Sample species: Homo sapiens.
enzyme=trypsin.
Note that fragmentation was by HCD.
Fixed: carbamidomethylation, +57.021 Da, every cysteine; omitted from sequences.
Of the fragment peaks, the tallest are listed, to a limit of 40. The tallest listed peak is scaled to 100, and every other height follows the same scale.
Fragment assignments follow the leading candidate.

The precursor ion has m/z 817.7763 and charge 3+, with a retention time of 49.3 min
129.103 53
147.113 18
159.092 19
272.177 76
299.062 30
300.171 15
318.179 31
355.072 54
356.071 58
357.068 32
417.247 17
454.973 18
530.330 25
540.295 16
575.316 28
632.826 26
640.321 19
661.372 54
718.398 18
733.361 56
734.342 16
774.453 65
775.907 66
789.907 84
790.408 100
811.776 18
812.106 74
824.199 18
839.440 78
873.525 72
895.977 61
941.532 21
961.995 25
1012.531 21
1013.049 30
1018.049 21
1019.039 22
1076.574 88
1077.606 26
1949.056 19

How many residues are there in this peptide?
Its length is 21 residues.

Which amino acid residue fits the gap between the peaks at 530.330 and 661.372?
Spacing 131.042 -> methionine (M), residue mass 131.040.

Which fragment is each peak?
y1 147.11 | y3 318.18 | y4 417.25 | y5 530.33 | y6 661.37 | y7 774.45 | y8 873.53 | y18++ 1012.53 | y19++ 1076.57 | b2 300.17 | b7 941.53 | b9++ 575.32 | b10++ 632.83 | b12++ 733.36 | b13++ 789.91 | b14++ 839.44 | b15++ 895.98 | b17++ 1018.05 | y1-H2O 129.10 | a2 272.18 | parent-H2O+++ 811.78 | parent-NH3+++ 812.11 | imm. W 159.09 | b13++ isotope 790.41

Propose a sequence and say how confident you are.
WLKELRDHADSNIVIMLVGNK [0.99]

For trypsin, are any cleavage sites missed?
2; cleavage was missed after K3 and R6.

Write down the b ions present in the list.
b2, b7, b9, b10, b12, b13, b14, b15 and b17.

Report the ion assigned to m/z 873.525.
m/z 873.525 is identified as y8, representing the last 8 residues (VIMLVGNK), charge 1+.

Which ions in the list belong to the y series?
y1, y3, y4, y5, y6, y7, y8, y18 and y19.